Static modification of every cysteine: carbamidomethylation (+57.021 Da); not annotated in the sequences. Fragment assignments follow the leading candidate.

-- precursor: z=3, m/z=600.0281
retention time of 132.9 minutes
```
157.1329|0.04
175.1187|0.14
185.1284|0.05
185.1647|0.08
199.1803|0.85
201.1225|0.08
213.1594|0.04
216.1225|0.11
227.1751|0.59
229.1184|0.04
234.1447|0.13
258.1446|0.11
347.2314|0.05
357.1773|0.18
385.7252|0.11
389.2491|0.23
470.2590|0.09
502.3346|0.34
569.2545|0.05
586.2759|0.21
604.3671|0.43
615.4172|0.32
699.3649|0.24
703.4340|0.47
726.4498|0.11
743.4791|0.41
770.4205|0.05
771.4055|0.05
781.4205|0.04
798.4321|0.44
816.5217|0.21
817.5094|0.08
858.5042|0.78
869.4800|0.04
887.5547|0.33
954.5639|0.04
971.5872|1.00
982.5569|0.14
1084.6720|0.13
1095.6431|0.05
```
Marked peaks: 234.1447 y2 | 347.2314 y3 | 604.3671 y6 | 703.4340 y7 | 816.5217 y8 | 887.5547 y9 | 213.1594 b2 | 699.3649 b6 | 798.4321 b7 | 982.5569 b9 | 1095.6431 b10 | 185.1647 a2 | 954.5639 a9 | 258.1446 int(GSL)
Top hit: LVKEDNVIAIVGSLLSK 0.99
Molecular formula: C81H144N20O25 | Error: +0.7 ppm | Cleavages seen: 9 of 16 | Measured neutral mass: 1797.062 Da
Apparently also in the isolation window: LLLDQLITLR, 2+, precursor 599.38. Ions: 175.1187 y1 | 227.1751 b2 | 389.2491 y3 | 502.3346 y4 | 615.4172 y5 | 743.4791 y6 | 858.5042 y7 | 971.5872 y8 | 1084.6720 y9

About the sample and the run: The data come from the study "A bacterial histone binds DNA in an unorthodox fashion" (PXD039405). Protease: trypsin. Precursors were fragmented using HCD.